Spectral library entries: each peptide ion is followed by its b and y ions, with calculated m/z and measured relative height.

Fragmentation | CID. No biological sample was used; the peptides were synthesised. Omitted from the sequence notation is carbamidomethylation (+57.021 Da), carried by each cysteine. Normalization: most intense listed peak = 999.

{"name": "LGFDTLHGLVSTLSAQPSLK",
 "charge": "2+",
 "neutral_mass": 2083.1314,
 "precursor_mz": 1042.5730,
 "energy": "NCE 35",
 "mz_array": [318.181, 347.229, 433.208, 444.282, 516.290, 527.290, 534.256, 572.340, 621.330, 622.366, 643.377, 647.340, 677.872, 719.407, 721.388, 730.409, 775.949, 784.399, 820.936, 826.473, 841.420, 843.493, 869.462, 883.986, 912.978, 944.541, 954.504, 957.520, 969.520, 986.031, 1031.573, 1053.573, 1130.642, 1140.605, 1241.652, 1243.726, 1300.747, 1354.737, 1437.806, 1441.769, 1512.806, 1550.890, 1640.864, 1651.938, 1737.917, 1766.965, 1824.949, 1938.033, 1971.055],
 "intensity_array": [3, 11, 27, 333, 33, 3, 21, 40, 7, 4, 96, 52, 1, 70, 23, 230, 17, 422, 24, 105, 129, 106, 11, 39, 12, 138, 353, 33, 29, 31, 503, 377, 466, 95, 55, 162, 999, 173, 695, 93, 129, 70, 740, 21, 4, 1, 17, 13, 1],
 "assignment": ["b3", "y3", "b4", "y4", "y10(2+)", "b10(2+)", "b5", "y5", "b12(2+)", "y12(2+)", "y6", "b6", "b13(2+)", "y14(2+)", "b14(2+)", "y7", "y15(2+)", "b7", "b16(2+)", "y16(2+)", "b8", "y8", "b17(2+)", "y17(2+)", "b18(2+)", "y9", "b9", "y18(2+)", "b19(2+)", "y19(2+)", "y10", "b10", "y11", "b11", "b12", "y12", "y13", "b13", "y14", "b14", "b15", "y15", "b16", "y16", "b17", "y17", "b18", "b19", "y19"]}

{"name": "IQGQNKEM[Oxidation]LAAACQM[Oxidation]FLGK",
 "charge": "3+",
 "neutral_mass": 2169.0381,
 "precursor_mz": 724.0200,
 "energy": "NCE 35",
 "mz_array": [204.134, 242.150, 299.171, 306.165, 317.218, 335.188, 370.194, 427.230, 450.209, 464.287, 473.227, 485.728, 521.246, 541.273, 556.765, 565.287, 600.806, 611.322, 613.307, 636.324, 669.368, 716.340, 739.381, 751.346, 780.369, 798.410, 815.393, 853.887, 872.415, 899.411, 927.421, 936.444, 945.446, 964.955, 970.448, 983.963, 1012.474, 1028.984, 1041.486, 1058.530, 1112.523, 1129.567, 1200.604, 1225.607, 1271.641, 1431.672, 1501.685],
 "intensity_array": [21, 39, 19, 3, 70, 4, 18, 36, 48, 209, 54, 91, 169, 50, 201, 288, 192, 146, 164, 300, 69, 298, 129, 88, 122, 74, 126, 178, 45, 390, 228, 76, 158, 411, 442, 999, 244, 42, 368, 36, 42, 102, 61, 20, 42, 2, 2],
 "assignment": ["y2", "b2", "b3", "y5(2+)", "y3", "b6(2+)", "y6(2+)", "b4", "y7(2+)", "y4", "b8(2+)", "y8(2+)", "y9(2+)", "b5", "y10(2+)", "b10(2+)", "b11(2+)", "y5", "y11(2+)", "b12(2+)", "b6", "b13(2+)", "y6", "y13(2+)", "b14(2+)", "b7", "y14(2+)", "b15(2+)", "y15(2+)", "y7", "b16(2+)", "y16(2+)", "b8", "y17(2+)", "y8", "b17(2+)", "b18(2+)", "y18(2+)", "y9", "b9", "y10", "b10", "b11", "y11", "b12", "b13", "y13"]}

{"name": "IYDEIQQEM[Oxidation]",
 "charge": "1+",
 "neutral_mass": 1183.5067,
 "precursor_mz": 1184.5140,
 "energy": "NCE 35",
 "mz_array": [392.182, 423.154, 521.224, 551.213, 634.308, 664.297, 762.367, 793.340, 890.425, 908.367, 1019.468, 1071.430],
 "intensity_array": [31, 105, 141, 323, 174, 142, 326, 47, 630, 155, 999, 30],
 "assignment": ["b3", "y3", "b4", "y4", "b5", "y5", "b6", "y6", "b7", "y7", "b8", "y8"]}

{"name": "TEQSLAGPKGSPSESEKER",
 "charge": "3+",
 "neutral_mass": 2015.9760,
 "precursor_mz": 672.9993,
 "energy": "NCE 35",
 "mz_array": [216.632, 231.098, 304.162, 324.669, 359.156, 389.190, 432.257, 432.707, 446.188, 481.233, 485.254, 553.260, 559.272, 561.299, 577.296, 617.307, 620.812, 630.309, 648.331, 665.833, 685.333, 687.331, 694.344, 728.849, 729.863, 777.374, 784.384, 786.405, 793.371, 829.921, 857.418, 864.406, 893.950, 912.479, 958.471, 961.458, 969.500, 1048.491, 1056.532, 1105.512, 1233.607, 1240.617, 1369.659, 1387.681, 1456.691, 1585.734],
 "intensity_array": [7, 74, 76, 37, 49, 7, 142, 142, 36, 229, 20, 65, 147, 106, 50, 68, 82, 86, 150, 170, 90, 15, 630, 13, 999, 60, 36, 609, 23, 725, 93, 48, 736, 36, 63, 122, 14, 14, 87, 56, 5, 7, 5, 6, 4, 1],
 "assignment": ["y3(2+)", "b2", "y2", "y5(2+)", "b3", "y6(2+)", "y3", "y7(2+)", "b4", "y8(2+)", "b10(2+)", "y10(2+)", "b5", "y4", "b12(2+)", "y11(2+)", "b13(2+)", "b6", "y5", "y12(2+)", "b14(2+)", "b7", "y13(2+)", "b15(2+)", "y14(2+)", "y6", "b8", "y15(2+)", "b16(2+)", "y16(2+)", "b17(2+)", "y7", "y17(2+)", "b9", "y18(2+)", "y8", "b10", "y9", "b11", "y10", "y11", "b13", "b14", "y13", "b15", "b16"]}

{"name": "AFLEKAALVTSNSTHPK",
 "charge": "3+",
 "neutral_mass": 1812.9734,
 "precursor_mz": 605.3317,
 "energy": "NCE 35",
 "mz_array": [191.116, 219.113, 244.166, 285.156, 295.171, 332.197, 342.177, 366.208, 381.224, 385.693, 422.750, 436.217, 461.239, 472.284, 482.272, 485.751, 522.808, 542.293, 566.324, 569.304, 577.812, 589.334, 613.330, 623.346, 660.372, 677.378, 683.347, 717.385, 731.409, 741.899, 770.379, 785.915, 798.441, 834.441, 844.493, 871.427, 943.561, 970.495, 1044.609, 1083.579, 1131.641, 1154.616, 1225.654, 1245.684, 1353.749, 1433.763],
 "intensity_array": [90, 128, 262, 9, 10, 58, 40, 13, 33, 130, 46, 404, 82, 99, 172, 120, 120, 116, 75, 367, 110, 107, 23, 13, 44, 210, 402, 15, 133, 469, 459, 657, 999, 49, 632, 676, 439, 62, 63, 14, 12, 1, 5, 3, 8, 9],
 "assignment": ["y3(2+)", "b2", "y2", "y5(2+)", "b5(2+)", "b3", "y6(2+)", "b7(2+)", "y3", "y7(2+)", "b8(2+)", "y8(2+)", "b4", "b9(2+)", "y4", "y9(2+)", "b10(2+)", "y10(2+)", "b11(2+)", "y5", "y11(2+)", "b5", "y12(2+)", "b12(2+)", "b6", "y13(2+)", "y6", "b14(2+)", "b7", "y14(2+)", "y7", "b15(2+)", "y15(2+)", "b16(2+)", "b8", "y8", "b9", "y9", "b10", "y10", "b11", "y11", "y12", "b12", "y13", "b14"]}

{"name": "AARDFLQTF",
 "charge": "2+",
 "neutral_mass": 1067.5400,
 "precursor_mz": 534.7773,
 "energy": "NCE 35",
 "mz_array": [166.086, 267.134, 281.143, 299.183, 337.685, 395.193, 401.714, 414.210, 452.238, 463.740, 499.259, 508.277, 561.278, 655.345, 674.362, 770.372, 802.421, 903.468, 926.473],
 "intensity_array": [120, 619, 1, 26, 3, 188, 51, 26, 867, 4, 17, 53, 74, 13, 291, 22, 999, 234, 20],
 "assignment": ["y1", "y2", "b5(2+)", "b3", "b6(2+)", "y3", "b7(2+)", "b4", "b8(2+)", "y7(2+)", "y8(2+)", "y4", "b5", "y5", "b6", "y6", "b7", "b8", "y7"]}